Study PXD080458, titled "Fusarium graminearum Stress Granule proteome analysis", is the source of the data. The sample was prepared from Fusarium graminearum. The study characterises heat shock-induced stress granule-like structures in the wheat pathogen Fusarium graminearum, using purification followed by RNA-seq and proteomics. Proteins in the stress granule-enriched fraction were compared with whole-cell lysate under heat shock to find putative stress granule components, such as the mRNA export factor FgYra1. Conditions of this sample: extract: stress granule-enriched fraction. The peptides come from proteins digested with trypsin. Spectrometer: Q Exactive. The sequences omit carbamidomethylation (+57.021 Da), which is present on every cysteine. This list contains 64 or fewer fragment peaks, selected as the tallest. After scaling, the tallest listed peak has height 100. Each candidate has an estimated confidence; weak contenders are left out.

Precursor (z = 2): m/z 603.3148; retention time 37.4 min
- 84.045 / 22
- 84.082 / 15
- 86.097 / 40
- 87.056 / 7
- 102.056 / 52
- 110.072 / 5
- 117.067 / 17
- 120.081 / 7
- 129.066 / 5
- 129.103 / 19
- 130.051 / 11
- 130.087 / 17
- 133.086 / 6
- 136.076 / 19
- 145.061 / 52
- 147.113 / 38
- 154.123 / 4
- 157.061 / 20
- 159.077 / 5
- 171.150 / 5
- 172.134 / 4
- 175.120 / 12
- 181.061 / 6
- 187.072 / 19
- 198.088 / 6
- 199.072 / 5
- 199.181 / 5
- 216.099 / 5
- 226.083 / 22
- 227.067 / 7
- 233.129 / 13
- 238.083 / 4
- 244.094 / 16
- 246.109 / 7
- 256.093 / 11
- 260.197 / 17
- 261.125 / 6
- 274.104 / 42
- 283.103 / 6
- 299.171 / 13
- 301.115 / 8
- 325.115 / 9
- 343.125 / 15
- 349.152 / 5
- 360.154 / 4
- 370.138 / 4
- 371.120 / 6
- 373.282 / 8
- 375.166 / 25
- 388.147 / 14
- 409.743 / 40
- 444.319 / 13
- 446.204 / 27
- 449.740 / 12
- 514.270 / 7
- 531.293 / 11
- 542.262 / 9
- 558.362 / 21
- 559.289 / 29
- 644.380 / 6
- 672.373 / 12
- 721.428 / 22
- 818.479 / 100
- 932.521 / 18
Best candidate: SGENPYNALIK [good, 90%]
Mods: none
Elemental formula: C53H84N14O18
Precursor error: +5.2 ppm
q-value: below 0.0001
Organism: Gibberella zeae
Order taken from the database: S1-G2
Fragment annotation: y7 = 818.479, E immonium = 102.056, b2 = 145.061, b3 = 274.104, y7²⁺ = 409.743, L/I immonium = 86.097, y1 = 147.113, int PYNAL = 559.289, int PYNA = 446.204, int NPY = 375.166, y6 = 721.428, E-H2O immonium = 84.045, int EN-H2O = 226.083, y5 = 558.362, y1-H2O = 129.103, int GE = 187.072, Y immonium = 136.076, y8 = 932.521, y2 = 260.197, y1-NH3 = 130.087, a2 = 117.067, int EN = 244.094, K-NH3 immonium = 84.082, b4 = 388.147, int PY-CO = 233.129, int NAL = 299.171, y4 = 444.319, int PYNALI = 672.373, b3-H2O = 256.093, int GEN = 301.115, y3 = 373.282, a3 = 246.109, N immonium = 87.056, int PY = 261.125, b4-NH3 = 371.120, int GEN-H2O = 283.103, int YNA = 349.152, int GE-CO = 159.077, int EN-CO = 216.099, b4-H2O = 370.138, a4 = 360.154